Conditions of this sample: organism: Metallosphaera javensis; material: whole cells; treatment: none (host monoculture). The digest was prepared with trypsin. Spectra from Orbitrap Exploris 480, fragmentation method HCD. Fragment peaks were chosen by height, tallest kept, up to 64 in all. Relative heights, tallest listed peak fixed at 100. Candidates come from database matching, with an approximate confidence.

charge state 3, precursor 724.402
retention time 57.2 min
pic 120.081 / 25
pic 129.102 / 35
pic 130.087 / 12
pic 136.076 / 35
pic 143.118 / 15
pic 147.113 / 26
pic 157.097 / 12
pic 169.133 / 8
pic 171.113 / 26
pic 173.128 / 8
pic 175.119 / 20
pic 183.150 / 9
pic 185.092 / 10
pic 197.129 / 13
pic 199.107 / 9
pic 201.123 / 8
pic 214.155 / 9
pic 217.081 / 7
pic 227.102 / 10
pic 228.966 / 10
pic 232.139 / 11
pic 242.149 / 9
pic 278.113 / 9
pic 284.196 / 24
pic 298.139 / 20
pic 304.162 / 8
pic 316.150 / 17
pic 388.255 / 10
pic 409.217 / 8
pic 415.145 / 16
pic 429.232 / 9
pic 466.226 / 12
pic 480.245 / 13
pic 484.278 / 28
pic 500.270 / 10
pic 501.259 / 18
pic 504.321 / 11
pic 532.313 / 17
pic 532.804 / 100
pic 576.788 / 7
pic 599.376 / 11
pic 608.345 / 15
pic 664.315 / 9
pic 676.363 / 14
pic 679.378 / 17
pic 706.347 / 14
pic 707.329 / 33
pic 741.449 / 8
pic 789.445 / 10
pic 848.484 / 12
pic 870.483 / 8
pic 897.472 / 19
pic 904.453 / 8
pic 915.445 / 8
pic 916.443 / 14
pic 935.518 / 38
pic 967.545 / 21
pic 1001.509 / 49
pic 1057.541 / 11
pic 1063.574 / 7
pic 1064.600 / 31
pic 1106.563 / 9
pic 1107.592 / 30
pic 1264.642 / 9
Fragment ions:
mz,ion
147.113,y1 +K
599.376,y5
741.449,y7 +AA
870.483,y8 +E
967.545,y9 +P
484.278,y9^2
1064.600,y10 +P
532.804,y10^2
217.081,b2 +DT
316.150,b3 +V
429.232,b4 +I
500.270,b5 +A
897.472,b9
1107.592,b11 +PI
129.102,y1-H2O
130.087,y1-NH3
298.139,b3-H2O
284.196,VIA internal
466.226,PPEAA internal
480.245,PGDPI internal
Potential peptides:
#1 DTVIAKPGDPIPPEAAPILQ(deam)K - 0.70
Observed mass: 2170.184 Da